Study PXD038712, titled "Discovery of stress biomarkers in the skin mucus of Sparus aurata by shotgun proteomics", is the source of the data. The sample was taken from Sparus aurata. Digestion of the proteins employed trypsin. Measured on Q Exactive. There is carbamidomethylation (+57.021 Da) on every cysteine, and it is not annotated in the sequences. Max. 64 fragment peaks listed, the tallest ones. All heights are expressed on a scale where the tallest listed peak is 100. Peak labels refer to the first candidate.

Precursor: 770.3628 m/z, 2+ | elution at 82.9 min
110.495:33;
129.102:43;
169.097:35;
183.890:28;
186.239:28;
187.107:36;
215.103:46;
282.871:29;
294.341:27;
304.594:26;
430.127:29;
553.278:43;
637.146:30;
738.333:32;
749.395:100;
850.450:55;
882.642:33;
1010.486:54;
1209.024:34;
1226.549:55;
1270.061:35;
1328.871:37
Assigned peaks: y5 553.278, y7 +PV 749.395, y8 +T 850.450, y9 +C 1010.486, y11 +SE 1226.549, b2 +VD 215.103, y1-H2O 129.102, a2 187.107
First choice: VDVSECTPVFAGMK
How sure: 0.90
Next best: -
Elemental formula: C66H106N16O22S2 | Monoisotopic mass: 1538.7109 Da | Precursor mass error: +0.1 ppm | Share of listed intensity explained: 50% | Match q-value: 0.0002 | Measured neutral mass: 1538.711 Da | Order taken from the database: V1-D2, S4-E5, P8-V9, F10-K14